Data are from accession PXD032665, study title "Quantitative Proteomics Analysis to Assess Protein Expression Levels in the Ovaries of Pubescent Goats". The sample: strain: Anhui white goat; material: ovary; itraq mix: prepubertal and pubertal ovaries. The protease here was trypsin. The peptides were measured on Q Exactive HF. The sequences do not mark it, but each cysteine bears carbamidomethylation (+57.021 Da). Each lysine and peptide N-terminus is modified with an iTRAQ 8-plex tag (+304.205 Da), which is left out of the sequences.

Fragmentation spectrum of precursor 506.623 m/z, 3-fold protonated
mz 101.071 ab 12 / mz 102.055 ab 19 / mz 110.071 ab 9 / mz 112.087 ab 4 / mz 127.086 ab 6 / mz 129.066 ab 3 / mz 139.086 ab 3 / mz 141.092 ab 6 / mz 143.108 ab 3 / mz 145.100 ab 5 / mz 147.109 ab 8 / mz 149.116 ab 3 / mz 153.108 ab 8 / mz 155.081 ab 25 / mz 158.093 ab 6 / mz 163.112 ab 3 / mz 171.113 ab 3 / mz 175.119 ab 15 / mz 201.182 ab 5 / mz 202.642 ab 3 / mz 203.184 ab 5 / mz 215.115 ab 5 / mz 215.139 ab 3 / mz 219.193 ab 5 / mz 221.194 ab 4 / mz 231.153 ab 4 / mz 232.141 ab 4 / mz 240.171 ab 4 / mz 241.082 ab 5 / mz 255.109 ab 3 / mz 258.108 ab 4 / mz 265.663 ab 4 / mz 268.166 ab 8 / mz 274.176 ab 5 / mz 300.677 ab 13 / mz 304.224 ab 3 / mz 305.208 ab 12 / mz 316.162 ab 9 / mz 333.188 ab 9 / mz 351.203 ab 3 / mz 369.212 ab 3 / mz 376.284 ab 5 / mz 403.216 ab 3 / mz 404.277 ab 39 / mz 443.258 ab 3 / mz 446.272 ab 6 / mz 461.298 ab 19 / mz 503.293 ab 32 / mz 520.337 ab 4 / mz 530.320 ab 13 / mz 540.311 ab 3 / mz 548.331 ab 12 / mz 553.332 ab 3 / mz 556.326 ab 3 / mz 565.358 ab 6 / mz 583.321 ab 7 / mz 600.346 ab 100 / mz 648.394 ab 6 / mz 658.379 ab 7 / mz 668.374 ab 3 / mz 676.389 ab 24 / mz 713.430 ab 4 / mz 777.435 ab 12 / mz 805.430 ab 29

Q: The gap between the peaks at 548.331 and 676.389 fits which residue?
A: Here the gap is 128.058, a match for glutamine (Q) with its residue mass of 128.059.

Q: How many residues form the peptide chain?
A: 12 residues in total.

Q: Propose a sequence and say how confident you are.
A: VGSQEIPGITGR - firm

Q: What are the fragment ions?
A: 101.071 is imm. Q, 102.055 is imm. E, 112.087 is imm. R-NH3, 127.086 is internal PG-CO, 155.081 is internal PG, 158.093 is y1-NH3, 171.113 is internal GI, 175.119 is y1, 215.115 is y2-NH3, 215.139 is internal IT, 232.141 is y2, 258.108 is internal QE, 268.166 is internal IPG, 300.677 is y6(2+), 316.162 is y3-NH3, 333.188 is y3, 369.212 is internal PGIT, 376.284 is a1, 404.277 is b1, 446.272 is y4, 461.298 is b2, 503.293 is y5, 520.337 is a3, 530.320 is b3-H2O, 548.331 is b3, 583.321 is y6-NH3, 600.346 is y6, 648.394 is a4, 658.379 is b4-H2O, 676.389 is b4, 713.430 is y7, 777.435 is a5, 805.430 is b5

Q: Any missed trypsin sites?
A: No.

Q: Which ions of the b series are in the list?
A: b1, b2, b3, b4 and b5.